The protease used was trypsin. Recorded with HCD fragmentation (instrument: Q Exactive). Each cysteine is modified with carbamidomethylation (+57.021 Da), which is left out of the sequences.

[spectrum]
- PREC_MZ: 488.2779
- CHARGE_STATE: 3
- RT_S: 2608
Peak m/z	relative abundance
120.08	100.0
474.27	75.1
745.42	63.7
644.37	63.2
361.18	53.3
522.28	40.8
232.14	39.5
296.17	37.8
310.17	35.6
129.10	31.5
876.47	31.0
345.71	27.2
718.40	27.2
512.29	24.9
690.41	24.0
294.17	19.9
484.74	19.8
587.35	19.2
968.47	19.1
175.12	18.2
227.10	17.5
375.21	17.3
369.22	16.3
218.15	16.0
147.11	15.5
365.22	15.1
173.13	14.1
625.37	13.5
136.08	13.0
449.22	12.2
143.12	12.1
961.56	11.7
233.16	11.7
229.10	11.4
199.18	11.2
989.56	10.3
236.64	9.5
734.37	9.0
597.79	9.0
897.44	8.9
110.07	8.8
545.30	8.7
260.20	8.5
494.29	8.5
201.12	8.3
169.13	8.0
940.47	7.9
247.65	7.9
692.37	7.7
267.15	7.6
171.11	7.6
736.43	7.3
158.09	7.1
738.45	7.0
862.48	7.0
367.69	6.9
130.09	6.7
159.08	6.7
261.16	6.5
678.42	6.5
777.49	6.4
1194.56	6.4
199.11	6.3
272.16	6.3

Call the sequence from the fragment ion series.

Precursor (3+) at m/z 488.2779: neutral mass 1461.812 Da.

Reading from the C-terminal end, the y series starts at water plus a proton (19.018):
y1 175.12: +156.10 = R
y2 232.14: +57.02 = G
y3 361.18: +129.04 = E
y4 474.27: +113.09 = L/I
y5 587.35: +113.08 = L/I
y6 644.37: +57.02 = G
y7 745.42: +101.05 = T
Delta (MH+ - last y): 717.40 = an unread stretch

Start at 1.007 (a proton) and follow the b series from the N-terminus:
b 375.21: +374.20 = an unread stretch
b 522.28: +147.07 = F
b 718.40: +196.12 = a gap that could be P + V
b 876.47: +158.07 = a gap that could be A + S, or G + T
b 989.56: +113.09 = L/I

These singly charged ions give only part of the sequence: (374.20 Da)F(196.12 Da)TGLLEGR. Leu and Ile weigh the same, so both are written L.

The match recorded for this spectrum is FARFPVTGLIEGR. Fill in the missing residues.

374.20 Da is FAR, whose residues add up to 374.207.
196.12 Da is PV, whose residues add up to 196.121.
The peptide's calculated mass is 1461.809 Da.

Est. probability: 99%
Peak labels: 120.08 -> F immonium, 474.27 -> y4+, 745.42 -> y7+, 644.37 -> y6+, 361.18 -> y3+, 522.28 -> b4+, 232.14 -> y2+, 310.17 -> b5++, 876.47 -> b8+, 718.40 -> b6+, 690.41 -> a6+, 587.35 -> y5+, 175.12 -> y1+, 375.21 -> b3+, 173.13 -> VT-CO internal, 143.12 -> GL-CO internal, 961.56 -> a9+, 989.56 -> b9+, 494.29 -> a4+, 201.12 -> VT internal, 171.11 -> GL internal, 158.09 -> y1-NH3+, 159.08 -> TG internal, 272.16 -> TGL internal